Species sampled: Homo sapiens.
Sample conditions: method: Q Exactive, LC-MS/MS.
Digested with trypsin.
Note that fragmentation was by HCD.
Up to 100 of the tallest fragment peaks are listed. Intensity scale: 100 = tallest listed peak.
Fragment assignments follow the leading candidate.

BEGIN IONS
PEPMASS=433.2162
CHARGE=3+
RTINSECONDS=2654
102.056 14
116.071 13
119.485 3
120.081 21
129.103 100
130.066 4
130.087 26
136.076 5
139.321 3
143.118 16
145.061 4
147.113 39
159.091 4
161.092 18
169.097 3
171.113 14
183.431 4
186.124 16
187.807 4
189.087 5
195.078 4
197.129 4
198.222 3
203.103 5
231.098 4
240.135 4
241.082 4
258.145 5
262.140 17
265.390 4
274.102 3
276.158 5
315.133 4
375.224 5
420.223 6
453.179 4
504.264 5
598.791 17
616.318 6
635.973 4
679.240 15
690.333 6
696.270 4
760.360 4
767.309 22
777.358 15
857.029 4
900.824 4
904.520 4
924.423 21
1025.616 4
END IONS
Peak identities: {"147.113": "y1 +K", "262.140": "y2 +D", "375.224": "y3 +L", "504.264": "y4 +E", "690.333": "y6 +GE", "777.358": "y7 +S", "924.423": "y8 +F", "598.791": "y11 2+ +SGK", "189.087": "b2 +TS", "129.103": "y1-H2O", "130.087": "y1-NH3", "161.092": "a2", "274.102": "int. SGE", "420.223": "int. SGKF", "102.056": "imm(E)", "120.081": "imm(F)"}
First choice: TSGKFSGEELDK (99%)
PTMs: none; Elemental formula: C55H88N14O22; Monoisotopic mass: 1296.6198 Da; Precursor error: +5.4 ppm; Source protein: Alpha-2-macroglobulin receptor-associated protein (LRPAP1, P30533); Protein positions: 160-171; Order not fixed by the main ion series: G3-K4, G7-E8